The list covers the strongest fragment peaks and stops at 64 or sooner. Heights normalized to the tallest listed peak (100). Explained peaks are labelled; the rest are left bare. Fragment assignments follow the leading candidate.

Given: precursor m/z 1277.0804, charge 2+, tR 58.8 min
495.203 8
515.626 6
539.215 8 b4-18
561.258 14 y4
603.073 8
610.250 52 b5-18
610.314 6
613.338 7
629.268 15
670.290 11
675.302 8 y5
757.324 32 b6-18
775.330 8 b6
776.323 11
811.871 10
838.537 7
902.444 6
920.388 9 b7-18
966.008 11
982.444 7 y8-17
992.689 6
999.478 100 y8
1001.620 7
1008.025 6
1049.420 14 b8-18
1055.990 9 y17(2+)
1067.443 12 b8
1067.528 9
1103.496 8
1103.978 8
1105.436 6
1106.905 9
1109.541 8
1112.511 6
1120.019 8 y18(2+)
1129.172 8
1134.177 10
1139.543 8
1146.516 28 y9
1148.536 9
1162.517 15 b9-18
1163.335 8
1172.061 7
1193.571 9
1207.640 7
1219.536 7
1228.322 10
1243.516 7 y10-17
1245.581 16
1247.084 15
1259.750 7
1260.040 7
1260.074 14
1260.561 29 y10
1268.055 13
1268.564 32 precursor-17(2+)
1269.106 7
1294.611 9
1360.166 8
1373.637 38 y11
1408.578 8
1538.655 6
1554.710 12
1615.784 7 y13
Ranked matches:
1. [Carbamidomethyl]-EQQNAFYEILNM[Oxidation]PNLNEEQR (prob. 35%)
2. E[Carbamidomethyl]QQNAFYEILNM[Oxidation]PNLNEEQR (prob. 20%)
Observed mass: 2552.146 Da

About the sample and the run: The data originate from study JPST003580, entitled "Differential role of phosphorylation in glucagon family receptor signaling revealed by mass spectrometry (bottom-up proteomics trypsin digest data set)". Sample source (organism): Homo sapiens. The sample: strain: FreeStyle 293-F; material: cells; treatment: GIP (1-42); dose: 1 µM; time: 10 min. Protease used: trypsin.